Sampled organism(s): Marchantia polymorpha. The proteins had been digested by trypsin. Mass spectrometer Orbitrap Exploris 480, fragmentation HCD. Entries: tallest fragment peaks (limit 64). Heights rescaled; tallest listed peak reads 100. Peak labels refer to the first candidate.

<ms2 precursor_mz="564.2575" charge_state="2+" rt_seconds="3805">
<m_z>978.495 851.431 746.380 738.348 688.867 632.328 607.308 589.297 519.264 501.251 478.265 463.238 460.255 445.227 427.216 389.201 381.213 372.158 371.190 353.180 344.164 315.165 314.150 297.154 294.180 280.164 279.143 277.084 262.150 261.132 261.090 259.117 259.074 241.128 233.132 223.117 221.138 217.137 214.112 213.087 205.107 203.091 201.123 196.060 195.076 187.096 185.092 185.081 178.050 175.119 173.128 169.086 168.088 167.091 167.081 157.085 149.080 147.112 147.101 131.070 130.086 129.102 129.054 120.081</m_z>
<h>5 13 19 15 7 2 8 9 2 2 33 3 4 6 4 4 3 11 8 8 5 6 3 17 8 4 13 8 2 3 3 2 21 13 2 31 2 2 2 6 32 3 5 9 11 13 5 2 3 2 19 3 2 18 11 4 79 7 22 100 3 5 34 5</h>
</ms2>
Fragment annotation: imm F 120.081, y1-H2O+ 129.102, y1-NH3+ 130.086, y1+ 147.112, b2-CH4SO+ 213.087, b2-H2O+ 259.074, b2+ 277.084, y2+ 294.180, b3-H2O+ 372.158, y3+ 381.213, y4-H2O+ 460.255, y4+ 478.265, y5-H2O+ 589.297, y5+ 607.308, y6+ 738.348, y7+ 851.431
Shortlist:
1) EM(+15.99)IMEPSFK - 99%
PTMs: oxidation on M2; Formula: C49H78N10O16S2; Precursor mass error: -3.0 ppm; Intensity explained: 22%; Bond coverage: 7 of 8; Stretches of unproven order: E1-M2